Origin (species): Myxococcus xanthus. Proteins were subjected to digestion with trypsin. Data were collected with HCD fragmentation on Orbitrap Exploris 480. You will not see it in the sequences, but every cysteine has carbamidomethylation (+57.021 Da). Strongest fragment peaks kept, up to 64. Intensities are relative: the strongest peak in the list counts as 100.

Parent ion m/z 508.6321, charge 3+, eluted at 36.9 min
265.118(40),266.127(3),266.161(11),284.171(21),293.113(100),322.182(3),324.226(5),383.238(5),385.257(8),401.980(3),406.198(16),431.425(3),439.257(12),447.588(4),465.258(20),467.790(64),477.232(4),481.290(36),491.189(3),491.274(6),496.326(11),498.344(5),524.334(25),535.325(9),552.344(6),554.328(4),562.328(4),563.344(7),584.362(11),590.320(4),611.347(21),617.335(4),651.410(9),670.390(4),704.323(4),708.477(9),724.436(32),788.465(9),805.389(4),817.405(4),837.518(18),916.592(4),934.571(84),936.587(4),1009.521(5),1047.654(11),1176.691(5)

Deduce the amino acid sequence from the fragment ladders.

The 3+ precursor at m/z 508.6321 corresponds to a neutral mass of 1522.874 Da.

Starting from water plus a proton (19.018), the y series reads from the C-terminus:
y2 284.171: +265.153 = tentatively H + K, order unknown
y3 383.238: +99.067 = V
y4 496.326: +113.088 = L/I
y5 611.347: +115.021 = D
y6 724.436: +113.089 = L/I
y7 837.518: +113.082 = L/I
y8 934.571: +97.053 = P
y9 1047.654: +113.083 = L/I
y10 1176.691: +129.037 = E
Mass difference, last y ion to MH+: 347.19 = an unread stretch

With a proton (1.007) as the starting point, the b ladder from the N-terminus reads:
b? 477.232: +476.225 = an unread stretch
b? 590.320: +113.088 = L/I

Partial sequence: [347.19 Da]ELPLLDLV[265.153 Da]. Any L could be I.

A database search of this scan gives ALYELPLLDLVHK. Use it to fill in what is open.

347.19: ALY, 347.185 by calculation
265.153: HK, 265.154 by calculation
Whole peptide: calculated 1522.876 Da, measured 1522.874.

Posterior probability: 99%
Ions assigned:
265.118,internal-YE-CO
266.161,y2-H2O+
284.171,y2+
293.113,internal-YE
324.226,internal-LPL
383.238,y3+
406.198,internal-LYE
439.257,internal-PLLD
467.790,y8++
477.232,b4+
496.326,y4+
524.334,y9++
590.320,b5+
611.347,y5+
651.410,internal-PLLDLV
670.390,y11++
724.436,y6+
837.518,y7+
934.571,y8+
1047.654,y9+
1176.691,y10+